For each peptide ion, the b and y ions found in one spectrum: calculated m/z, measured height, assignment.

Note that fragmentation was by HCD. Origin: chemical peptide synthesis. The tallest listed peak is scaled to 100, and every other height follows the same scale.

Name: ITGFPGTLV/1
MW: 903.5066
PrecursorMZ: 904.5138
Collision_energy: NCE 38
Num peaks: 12
118.086 1 y1
215.139 100 b2
231.170 28 y2
272.160 30 b3
332.218 5 y3
389.239 4 y4
419.229 6 b4
486.292 89 y5
516.282 2 b5
573.303 3 b6
633.361 3 y6
674.351 1 b7

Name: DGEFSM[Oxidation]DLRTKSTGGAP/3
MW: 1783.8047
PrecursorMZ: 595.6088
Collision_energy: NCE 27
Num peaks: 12
116.071 77 y1
173.056 18 b2
187.108 6 y2
244.129 4 y3
302.098 39 b3
449.167 6 b4
494.283 10 y10 2+
625.314 9 y12 2+
668.830 55 y13 2+
742.364 100 y14 2+
806.885 16 y15 2+
835.378 21 b16 2+

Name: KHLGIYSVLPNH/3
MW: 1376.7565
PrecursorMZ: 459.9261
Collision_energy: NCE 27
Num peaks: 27
156.077 27 y1
184.090 5 y3 2+
218.637 1 b4 2+
240.632 8 y4 2+
266.161 5 b2
270.120 10 y2
275.179 2 b5 2+
290.166 1 y5 2+
333.682 1 y6 2+
356.711 9 b6 2+
367.172 100 y3
379.245 5 b3
400.227 12 b7 2+
415.214 4 y7 2+
436.267 10 b4
449.761 8 b8 2+
480.257 52 y4
506.303 3 b9 2+
549.351 21 b5
579.325 15 y5
625.338 1 y11 2+
666.357 22 y6
712.414 9 b6
799.446 14 b7
829.420 4 y7
898.515 16 b8
1011.599 1 b9

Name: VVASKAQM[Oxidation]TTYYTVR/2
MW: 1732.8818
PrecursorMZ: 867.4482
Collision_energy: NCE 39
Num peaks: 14
175.119 58 y1
199.144 100 b2
270.181 32 b3
274.187 12 y2
357.213 10 b4
375.235 17 y3
556.345 15 b6
689.345 6 y11 2+
701.362 19 y5
802.409 47 y6
903.457 55 y7
1050.492 8 y8
1178.551 9 y9
1249.588 12 y10

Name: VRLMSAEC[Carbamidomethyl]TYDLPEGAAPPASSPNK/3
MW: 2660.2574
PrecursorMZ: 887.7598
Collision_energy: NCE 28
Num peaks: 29
147.113 2 y1
358.208 6 y3
399.211 27 y8 2+
445.241 4 y4
470.248 2 y10 2+
500.301 5 b4
524.749 3 b9 2+
532.273 5 y5
603.310 3 y6
611.807 60 y13 2+
658.370 4 b6
663.794 25 b11 2+
668.349 5 y14 2+
700.362 9 y7
720.336 5 b12 2+
787.413 12 b7
797.415 100 y8
861.895 3 b15 2+
868.452 21 y9
897.413 5 b16 2+
939.489 8 y10
947.444 6 b8
996.511 25 y11
1048.491 9 b9
1125.553 7 y12
1211.555 5 b10
1222.606 64 y13
1326.582 42 b11
1439.666 57 b12